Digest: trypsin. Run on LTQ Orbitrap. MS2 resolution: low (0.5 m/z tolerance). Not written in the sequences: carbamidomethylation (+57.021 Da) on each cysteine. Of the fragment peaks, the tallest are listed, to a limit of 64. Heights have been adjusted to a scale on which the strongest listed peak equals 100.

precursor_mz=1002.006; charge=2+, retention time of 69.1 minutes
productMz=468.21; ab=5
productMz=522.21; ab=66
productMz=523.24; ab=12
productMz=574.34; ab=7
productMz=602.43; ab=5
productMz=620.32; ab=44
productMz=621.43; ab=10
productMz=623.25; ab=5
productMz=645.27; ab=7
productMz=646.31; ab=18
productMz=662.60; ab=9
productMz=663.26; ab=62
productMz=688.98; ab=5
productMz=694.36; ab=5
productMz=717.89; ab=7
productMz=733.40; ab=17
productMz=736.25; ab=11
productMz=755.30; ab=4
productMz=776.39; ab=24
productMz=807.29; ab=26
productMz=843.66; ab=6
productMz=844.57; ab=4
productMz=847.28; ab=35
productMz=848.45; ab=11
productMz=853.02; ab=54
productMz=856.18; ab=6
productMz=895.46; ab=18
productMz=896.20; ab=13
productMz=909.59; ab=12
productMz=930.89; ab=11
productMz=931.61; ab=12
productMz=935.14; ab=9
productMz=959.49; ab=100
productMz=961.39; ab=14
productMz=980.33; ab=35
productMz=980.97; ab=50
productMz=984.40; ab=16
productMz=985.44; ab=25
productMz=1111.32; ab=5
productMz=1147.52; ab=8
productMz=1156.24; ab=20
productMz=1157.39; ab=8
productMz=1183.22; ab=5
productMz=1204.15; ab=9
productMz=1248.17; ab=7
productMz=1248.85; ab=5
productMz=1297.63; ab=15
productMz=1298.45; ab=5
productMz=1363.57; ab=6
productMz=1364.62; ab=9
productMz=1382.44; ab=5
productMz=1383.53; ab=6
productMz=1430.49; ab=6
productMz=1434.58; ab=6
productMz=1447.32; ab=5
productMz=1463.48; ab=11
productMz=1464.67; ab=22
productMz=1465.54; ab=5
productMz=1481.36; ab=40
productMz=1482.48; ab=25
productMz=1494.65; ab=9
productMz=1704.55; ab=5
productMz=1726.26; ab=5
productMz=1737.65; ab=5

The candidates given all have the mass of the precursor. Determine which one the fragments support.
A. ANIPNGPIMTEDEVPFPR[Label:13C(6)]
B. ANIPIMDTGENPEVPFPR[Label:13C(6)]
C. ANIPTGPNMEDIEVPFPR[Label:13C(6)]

B
b and y ions matched in the spectrum: 8 for A, 18 for B and 9 for C.

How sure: firm
Explained peaks: 522.21 = y(4)+; 847.28 = y(7)+; 961.39 = y(8)+; 1147.52 = y(10)+; 574.34 = y(10)++; 1363.57 = y(12)+; 1494.65 = y(13)+; 1704.55 = y(15)+; 853.02 = y(15)++; 909.59 = y(16)++; 755.30 = b(7)+; 856.18 = b(8)+; 1156.24 = b(11)+; 1382.44 = b(13)+; 1481.36 = b(14)+; 623.25 = b(6)-NH3+; 895.46 = b(9)-H2O+; 896.20 = b(9)-NH3+; 1364.62 = b(13)-H2O+; 1463.48 = b(14)-H2O+; 523.24 = y(4)+ isotope; 848.45 = y(7)+ isotope; 1157.39 = b(11)+ isotope; 1482.48 = b(14)+ isotope